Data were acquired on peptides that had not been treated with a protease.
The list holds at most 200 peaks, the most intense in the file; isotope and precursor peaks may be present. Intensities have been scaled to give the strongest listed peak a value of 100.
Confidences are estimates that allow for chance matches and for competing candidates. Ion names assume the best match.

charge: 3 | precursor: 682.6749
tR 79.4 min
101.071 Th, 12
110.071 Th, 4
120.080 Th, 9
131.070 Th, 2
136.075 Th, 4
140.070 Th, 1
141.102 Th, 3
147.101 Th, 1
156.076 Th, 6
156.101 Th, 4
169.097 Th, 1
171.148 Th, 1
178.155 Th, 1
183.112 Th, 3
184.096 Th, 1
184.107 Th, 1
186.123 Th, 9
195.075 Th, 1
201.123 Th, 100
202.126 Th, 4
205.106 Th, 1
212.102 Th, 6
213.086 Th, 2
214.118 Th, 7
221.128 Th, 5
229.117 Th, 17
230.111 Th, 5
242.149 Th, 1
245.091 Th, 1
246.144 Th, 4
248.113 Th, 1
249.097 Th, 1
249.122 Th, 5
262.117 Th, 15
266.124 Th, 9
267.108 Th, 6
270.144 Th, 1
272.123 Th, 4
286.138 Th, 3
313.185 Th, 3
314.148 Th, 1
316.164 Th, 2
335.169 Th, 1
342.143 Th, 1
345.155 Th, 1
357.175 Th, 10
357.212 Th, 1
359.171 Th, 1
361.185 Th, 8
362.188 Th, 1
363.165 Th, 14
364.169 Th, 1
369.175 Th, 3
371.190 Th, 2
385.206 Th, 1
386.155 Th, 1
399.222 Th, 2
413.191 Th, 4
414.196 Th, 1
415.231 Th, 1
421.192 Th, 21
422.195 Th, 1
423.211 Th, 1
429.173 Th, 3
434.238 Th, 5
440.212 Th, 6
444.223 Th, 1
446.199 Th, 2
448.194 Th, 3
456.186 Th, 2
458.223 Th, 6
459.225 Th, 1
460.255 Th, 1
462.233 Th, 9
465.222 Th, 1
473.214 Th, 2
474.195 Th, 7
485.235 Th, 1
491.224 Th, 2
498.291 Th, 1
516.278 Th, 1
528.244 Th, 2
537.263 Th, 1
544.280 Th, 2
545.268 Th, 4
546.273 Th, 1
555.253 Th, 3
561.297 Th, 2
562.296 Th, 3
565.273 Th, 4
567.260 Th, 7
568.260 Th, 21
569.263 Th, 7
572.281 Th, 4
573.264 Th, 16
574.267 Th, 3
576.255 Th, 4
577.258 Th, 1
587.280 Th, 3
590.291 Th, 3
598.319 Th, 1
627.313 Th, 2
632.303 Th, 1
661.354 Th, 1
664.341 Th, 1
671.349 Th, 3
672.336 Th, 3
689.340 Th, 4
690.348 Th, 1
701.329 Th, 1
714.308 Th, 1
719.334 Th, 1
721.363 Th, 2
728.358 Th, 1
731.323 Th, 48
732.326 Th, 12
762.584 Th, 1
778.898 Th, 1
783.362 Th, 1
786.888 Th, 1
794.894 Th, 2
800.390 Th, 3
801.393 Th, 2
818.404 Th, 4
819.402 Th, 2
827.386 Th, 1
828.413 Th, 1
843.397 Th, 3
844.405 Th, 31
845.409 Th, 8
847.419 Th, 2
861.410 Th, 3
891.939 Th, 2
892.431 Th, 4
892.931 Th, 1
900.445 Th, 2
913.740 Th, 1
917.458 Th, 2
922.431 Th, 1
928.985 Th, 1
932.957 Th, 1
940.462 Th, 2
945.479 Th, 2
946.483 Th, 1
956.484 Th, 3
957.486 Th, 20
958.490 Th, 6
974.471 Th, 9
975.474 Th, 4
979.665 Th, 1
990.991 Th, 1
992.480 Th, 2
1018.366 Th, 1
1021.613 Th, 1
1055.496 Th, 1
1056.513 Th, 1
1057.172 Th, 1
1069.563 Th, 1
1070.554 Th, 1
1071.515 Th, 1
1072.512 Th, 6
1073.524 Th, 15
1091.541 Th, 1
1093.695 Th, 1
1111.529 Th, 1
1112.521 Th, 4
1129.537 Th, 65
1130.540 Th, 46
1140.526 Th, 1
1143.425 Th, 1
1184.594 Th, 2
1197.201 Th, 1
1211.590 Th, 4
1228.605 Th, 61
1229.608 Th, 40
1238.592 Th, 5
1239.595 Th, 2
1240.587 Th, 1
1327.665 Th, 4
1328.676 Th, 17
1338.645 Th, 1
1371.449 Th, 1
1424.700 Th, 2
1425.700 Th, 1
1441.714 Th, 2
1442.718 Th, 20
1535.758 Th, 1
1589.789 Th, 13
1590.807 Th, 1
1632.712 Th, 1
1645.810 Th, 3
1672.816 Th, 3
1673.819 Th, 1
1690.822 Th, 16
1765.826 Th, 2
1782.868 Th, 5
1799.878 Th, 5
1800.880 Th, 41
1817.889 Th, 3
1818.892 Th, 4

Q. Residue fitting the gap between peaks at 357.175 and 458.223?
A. They sit 101.048 apart, and that matches threonine (T) (residue mass 101.048).

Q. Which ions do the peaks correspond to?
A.
156.076,y1
421.192,y3
568.260,y4
731.323,y5
844.405,y6
957.486,y7
1072.512,y8
1129.537,y9
565.273,y9++
1228.605,y10
1327.665,y11
664.341,y11++
1441.714,y12
721.363,y12++
794.894,y13++
1817.889,y15
229.117,b2
357.175,b3
458.223,b4
719.334,b6
818.404,b7
266.124,y2-H2O
267.108,y2-NH3
827.386,y6-NH3
940.462,y7-NH3
1055.496,y8-NH3
528.244,y8-NH3++
1111.529,y9-H2O
1112.521,y9-NH3
1211.590,y10-NH3
1424.700,y12-NH3
1672.816,y14-NH3
1799.878,y15-H2O
440.212,b4-H2O
587.280,b5-H2O
800.390,b7-H2O
900.445,b8-NH3
956.484,b9-H2O
1071.515,b10-H2O
1184.594,b11-H2O
201.123,a2
186.123,int. NV-CO
212.102,int. QT-H2O
214.118,int. NV
221.128,int. TF-CO
230.111,int. QT
242.149,int. IQ
249.122,int. TF
262.117,int. FN
272.123,int. VGD
286.138,int. GDL
313.185,int. NVV
345.155,int. TFN-H2O
361.185,int. FNV
363.165,int. TFN
371.190,int. VVGD
385.206,int. VGDL
399.222,int. GDLL
413.191,int. FHQ
448.194,int. YFH
460.255,int. FNVV
462.233,int. TFNV
491.224,int. QTFN
576.255,int. YFHQ
101.071,Q immonium
110.071,H immonium
120.080,F immonium
136.075,Y immonium
202.126,a2 iso1
362.188,int. FNV iso1
364.169,int. TFN iso1
414.196,int. FHQ iso1
422.195,y3 iso1
459.225,b4 iso1
569.263,y4 iso1
577.258,int. YFHQ iso1
732.326,y5 iso1
801.393,b7-H2O iso1
819.402,b7 iso1
845.409,y6 iso1
958.490,y7 iso1
1130.540,y9 iso1
1229.608,y10 iso1
1425.700,y12-NH3 iso1
1673.819,y14-NH3 iso1
1818.892,y15 iso1

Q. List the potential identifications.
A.
#1 DIQTFNVVGDLLYFHQH (near certain)

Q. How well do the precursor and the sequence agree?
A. We calculate m/z 682.6742, so the error is +1.1 ppm.

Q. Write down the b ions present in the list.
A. b2, b3, b4, b6 and b7.

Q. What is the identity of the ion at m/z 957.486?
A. m/z 957.486 is labelled y7, which refers to the last 7 residues (LLYFHQH), charge 1+.

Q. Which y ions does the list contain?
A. y1, y3, y4, y5, y6, y7, y8, y9, y10, y11, y12, y13 and y15.